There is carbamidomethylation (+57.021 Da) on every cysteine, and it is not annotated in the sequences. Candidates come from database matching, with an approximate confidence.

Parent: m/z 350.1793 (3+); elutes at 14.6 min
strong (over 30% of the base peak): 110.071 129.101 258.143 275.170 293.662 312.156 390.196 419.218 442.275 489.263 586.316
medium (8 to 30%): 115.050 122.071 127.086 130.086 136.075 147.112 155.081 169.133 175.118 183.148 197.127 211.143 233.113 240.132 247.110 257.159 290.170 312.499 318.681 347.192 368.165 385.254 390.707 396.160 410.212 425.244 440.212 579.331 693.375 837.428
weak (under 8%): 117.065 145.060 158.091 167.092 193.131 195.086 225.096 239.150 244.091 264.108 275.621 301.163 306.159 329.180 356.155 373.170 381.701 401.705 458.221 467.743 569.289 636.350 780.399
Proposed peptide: GGPGSGGHGPLR - 99%
Mods: none; Monoisotopic mass: 1047.5210 Da; Bond coverage: 9 of 11; Stretches of unproven order: P10-L11
Matched peaks:
| m/z | ion |
|---|---|
| 110.07 | imm(H) |
| 115.05 | b2 |
| 158.09 | y1-NH3 |
| 175.12 | y1 |
| 193.13 | y3++ |
| 290.17 | y5++ |
| 318.68 | y6++ |
| 347.19 | y7++ |
| 356.16 | b5 |
| 381.70 | y8-H2O++ |
| 385.25 | y3 |
| 390.71 | y8++ |
| 410.21 | y9-H2O++ |
| 419.22 | y9++ |
| 425.24 | y4-NH3 |
| 442.28 | y4 |
| 467.74 | y10++ |
| 579.33 | y5 |
| 636.35 | y6 |
| 693.38 | y7 |
| 837.43 | y9 |

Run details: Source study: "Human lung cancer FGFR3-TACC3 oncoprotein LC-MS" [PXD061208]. The specimen is from Homo sapiens. RIPA lysis, anti-FLAG M2 bead immunoprecipitation, FASP trypsin digestion; nanoLC (C18, 60 min gradient) on Orbitrap Exploris 480 with FAIMS (-40/-60 V), DDA HCD, label-free. Recorded for this sample: strain: A549; material: cell lysate immunoprecipitate; extract: anti-FLAG immunoprecipitation. The proteins had been digested by trypsin. Measured on Orbitrap Exploris 480 (HCD).